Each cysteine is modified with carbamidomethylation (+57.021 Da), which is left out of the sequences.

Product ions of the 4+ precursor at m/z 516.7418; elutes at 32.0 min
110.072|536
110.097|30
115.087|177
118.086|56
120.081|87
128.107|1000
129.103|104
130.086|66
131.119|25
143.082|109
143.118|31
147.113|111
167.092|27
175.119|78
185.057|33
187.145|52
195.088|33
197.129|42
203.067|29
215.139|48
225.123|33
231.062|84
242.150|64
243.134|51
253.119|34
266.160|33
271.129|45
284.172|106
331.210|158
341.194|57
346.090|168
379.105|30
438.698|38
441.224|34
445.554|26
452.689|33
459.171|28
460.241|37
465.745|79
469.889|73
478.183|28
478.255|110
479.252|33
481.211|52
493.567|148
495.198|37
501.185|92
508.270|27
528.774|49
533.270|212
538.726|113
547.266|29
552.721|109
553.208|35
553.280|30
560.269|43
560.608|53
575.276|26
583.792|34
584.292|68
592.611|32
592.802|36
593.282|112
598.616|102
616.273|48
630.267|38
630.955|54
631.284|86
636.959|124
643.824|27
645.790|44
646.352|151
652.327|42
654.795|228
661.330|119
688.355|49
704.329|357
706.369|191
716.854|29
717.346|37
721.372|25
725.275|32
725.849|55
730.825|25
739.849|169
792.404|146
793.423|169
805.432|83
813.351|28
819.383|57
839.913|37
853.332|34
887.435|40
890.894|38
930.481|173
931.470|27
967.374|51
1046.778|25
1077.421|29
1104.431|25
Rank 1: [Acetyl]-LDDDLEHQGGHVLDHGHK, confident, 99%
Error: -3.7 ppm
Species: Homo sapiens
Measured neutral mass: 2062.938 Da
Assignments: 128.107 = a(1) | 110.072 = imm. H | 706.369 = y(6) | 346.090 = DDD internal | 636.959 = y(17)+++ | 661.330 = y(12)++ | 593.282 = y(5) | 147.113 = y(1) | 478.255 = y(4) | 284.172 = y(2) | 129.103 = y(1)-H2O | 598.616 = y(16)+++ | 501.185 = b(4) | 231.062 = DD internal | 805.432 = y(7) | 584.292 = y(11)-NH3++ | 130.086 = y(1)-NH3 | 341.194 = y(3) | 725.849 = y(13)++ | 560.608 = y(15)+++ 13C | 243.134 = a(2) | 688.355 = y(6)-H2O | 528.774 = y(10)++ | 271.129 = b(2) | 560.269 = y(15)+++ | 652.327 = y(12)-H2O++ | 630.267 = b(11)++ | 890.894 = b(16)++ | 460.241 = y(4)-H2O | 839.913 = y(15)++ | 717.346 = y(13)-NH3++ | 592.802 = y(11)++ | 441.224 = y(12)+++ | 253.119 = b(2)-H2O | 583.792 = y(11)-H2O++ | 266.160 = y(2)-H2O | 195.088 = GH internal | 716.854 = y(13)-H2O++ | 203.067 = DD-CO internal | 459.171 = DDDL internal | 167.092 = GH-CO internal | 575.276 = y(5)-H2O

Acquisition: The sample comes from Homo sapiens. Digestion of the proteins employed trypsin. Fragmented by HCD.